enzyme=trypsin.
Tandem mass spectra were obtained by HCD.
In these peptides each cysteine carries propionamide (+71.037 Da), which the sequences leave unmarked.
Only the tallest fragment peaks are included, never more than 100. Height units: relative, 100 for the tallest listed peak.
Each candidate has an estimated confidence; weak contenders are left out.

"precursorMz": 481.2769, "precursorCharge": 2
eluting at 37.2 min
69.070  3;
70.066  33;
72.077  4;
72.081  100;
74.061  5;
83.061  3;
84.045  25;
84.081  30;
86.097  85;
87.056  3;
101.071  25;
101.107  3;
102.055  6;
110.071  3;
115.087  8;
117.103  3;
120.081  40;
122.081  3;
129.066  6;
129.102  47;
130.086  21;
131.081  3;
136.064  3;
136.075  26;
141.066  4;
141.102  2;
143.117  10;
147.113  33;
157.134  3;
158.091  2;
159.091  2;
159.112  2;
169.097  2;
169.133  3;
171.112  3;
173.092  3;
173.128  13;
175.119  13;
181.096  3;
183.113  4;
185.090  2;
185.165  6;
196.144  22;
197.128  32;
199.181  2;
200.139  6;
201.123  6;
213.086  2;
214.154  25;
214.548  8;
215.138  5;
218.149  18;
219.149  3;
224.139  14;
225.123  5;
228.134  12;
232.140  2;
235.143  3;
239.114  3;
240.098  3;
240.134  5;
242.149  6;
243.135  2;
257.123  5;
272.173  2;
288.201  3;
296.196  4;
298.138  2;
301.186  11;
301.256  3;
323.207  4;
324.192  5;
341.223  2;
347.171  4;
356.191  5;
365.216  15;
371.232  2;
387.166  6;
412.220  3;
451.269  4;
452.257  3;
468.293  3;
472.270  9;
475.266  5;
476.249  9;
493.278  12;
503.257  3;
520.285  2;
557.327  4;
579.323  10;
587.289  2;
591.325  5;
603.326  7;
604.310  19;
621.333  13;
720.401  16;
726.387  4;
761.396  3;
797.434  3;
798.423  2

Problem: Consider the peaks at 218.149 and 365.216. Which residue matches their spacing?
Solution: The difference is 147.067, which corresponds to phenylalanine (F), residue mass 147.068.

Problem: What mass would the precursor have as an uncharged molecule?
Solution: 960.539 Da, the result of (m/z minus 1.00728) times 2.

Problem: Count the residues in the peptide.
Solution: 8 residues.

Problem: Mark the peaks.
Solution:
mz,ion
147.113,y1 +K
218.149,y2 +A
365.216,y3 +F
493.278,y4 +Q
621.333,y5 +Q
720.401,y6 +V
242.149,b2 +QL
129.102,y1-H2O
130.086,y1-NH3
200.139,y2-H2O
201.123,y2-NH3
475.266,y4-H2O
476.249,y4-NH3
604.310,y5-NH3
224.139,b2-H2O
225.123,b2-NH3
323.207,b3-H2O
324.192,b3-NH3
451.269,b4-H2O
579.323,b5-H2O
726.387,b6-H2O
797.434,b7-H2O
101.071,a1
214.154,a2
472.270,p-H2O(2+)
228.134,internal-VQ
257.123,internal-QQ
347.171,internal-QFA
356.191,internal-VQQ
503.257,internal-VQQF
72.081,Imm-V
84.045,Imm-Q-NH3
84.081,Imm-K-NH3
86.097,Imm-L/I
101.107,Imm-K
120.081,Imm-F

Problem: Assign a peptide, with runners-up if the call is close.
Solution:
  QLVQQFAK | confident, 99%

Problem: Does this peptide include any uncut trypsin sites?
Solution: None were missed.

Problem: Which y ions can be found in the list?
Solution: y1, y2, y3, y4, y5 and y6.

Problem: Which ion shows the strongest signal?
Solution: That peak, m/z 72.081, is Imm-V: the immonium ion of valine.